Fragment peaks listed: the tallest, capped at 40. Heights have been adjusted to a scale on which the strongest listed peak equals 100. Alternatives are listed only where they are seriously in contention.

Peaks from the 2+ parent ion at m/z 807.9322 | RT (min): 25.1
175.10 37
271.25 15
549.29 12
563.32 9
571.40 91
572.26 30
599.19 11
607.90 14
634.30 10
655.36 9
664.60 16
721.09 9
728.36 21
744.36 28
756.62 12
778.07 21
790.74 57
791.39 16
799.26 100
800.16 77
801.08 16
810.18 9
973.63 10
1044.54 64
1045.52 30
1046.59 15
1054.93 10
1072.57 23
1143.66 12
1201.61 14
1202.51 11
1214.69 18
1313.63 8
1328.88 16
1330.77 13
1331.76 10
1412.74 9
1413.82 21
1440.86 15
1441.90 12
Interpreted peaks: y1 175.10 | y5 571.40 | y10 1072.57 | y11 1201.61 | y12 1330.77 | y13^2+ 744.36 | b6 728.36 | b9 1044.54 | b10 1143.66 | b11 1214.69 | b11^2+ 607.90 | b12^2+ 664.60 | b13 1440.86 | b13^2+ 721.09 | y2-NH3 271.25 | y12-NH3 1313.63 | a13 1412.74 | parent-H2O^2+ 799.26 | y5 iso1 572.26 | b9 iso1 1045.52 | y11 iso1 1202.51 | y12 iso1 1331.76 | b13 iso1 1441.90
Top hit: KREEQGSNDVAIIR
Posterior probability: 99%
Not ruled out: none
Elemental formula: C66H115N23O24 | Mass error: +0.8 ppm | Intensity explained: 64% | Cleavages seen: 10 of 13 | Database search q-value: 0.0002

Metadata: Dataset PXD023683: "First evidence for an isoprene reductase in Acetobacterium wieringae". The sample: organism: enrichment culture (Acetobacterium wieringae and Comamonas sp.); material: cells; medium: H2/bicarbonate minimal medium; treatment: no isoprene; time: 10 days. enzyme=trypsin. The instrument in this experiment was Orbitrap Fusion Lumos; ions were fragmented by HCD. Fragment tolerance: 0.5 m/z.